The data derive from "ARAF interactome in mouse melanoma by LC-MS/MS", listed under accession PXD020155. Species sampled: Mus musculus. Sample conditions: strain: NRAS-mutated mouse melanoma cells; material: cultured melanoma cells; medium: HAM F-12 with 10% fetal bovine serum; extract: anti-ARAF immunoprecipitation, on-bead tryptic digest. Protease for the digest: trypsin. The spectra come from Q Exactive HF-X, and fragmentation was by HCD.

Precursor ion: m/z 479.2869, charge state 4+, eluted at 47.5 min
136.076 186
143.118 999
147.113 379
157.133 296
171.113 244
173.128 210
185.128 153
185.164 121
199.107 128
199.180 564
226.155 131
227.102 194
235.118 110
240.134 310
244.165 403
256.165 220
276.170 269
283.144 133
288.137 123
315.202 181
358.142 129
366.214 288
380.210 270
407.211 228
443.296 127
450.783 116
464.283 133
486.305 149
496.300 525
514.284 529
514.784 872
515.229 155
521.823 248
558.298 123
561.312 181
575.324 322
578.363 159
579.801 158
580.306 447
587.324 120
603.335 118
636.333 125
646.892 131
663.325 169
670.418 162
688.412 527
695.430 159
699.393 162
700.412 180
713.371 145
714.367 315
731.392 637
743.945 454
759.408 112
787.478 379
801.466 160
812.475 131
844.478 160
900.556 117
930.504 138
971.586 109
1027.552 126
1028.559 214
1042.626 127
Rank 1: GLEKPPHLAALVLARGGSK
Conf.: high, 99%
Modifications: none
Formula: C86H148N26O23
Calculated monoisotopic mass: 1913.1211 Da
Error: -1.3 ppm
Backbone bonds with an ion: 13 of 18
From protein: N-acylneuraminate cytidylyltransferase (Cmas, Q99KK2)
Residues: 36-54
Order taken from the database: G1-L2, E3-K4, A14-G16, G17-S18
Annotation: 143.118 (a2), 147.113 (y1), 171.113 (b2), 256.165 (LAA internal), 380.210 (b7^2+), 450.783 (y9^2+), 486.305 (y10^2+), 496.300 (y15^3+), 521.823 (y11^2+), 558.298 (y6-NH3), 575.324 (y6), 578.363 (y12^2+), 646.892 (y13^2+), 670.418 (b13^2+), 688.412 (y7), 695.430 (y14^2+), 743.945 (y15^2+), 759.408 (b7), 787.478 (y8), 812.475 (b16^2+), 900.556 (y9), 971.586 (y10), 1042.626 (y11)
Likely co-fragmented peptide: FKMPEMNIKAPK (3+, m/z 478.59): 244.165 (y2), 276.170 (b2), 315.202 (y3), 407.211 (b3), 443.296 (y4), 801.466 (y7), 930.504 (y8), 1027.552 (y9)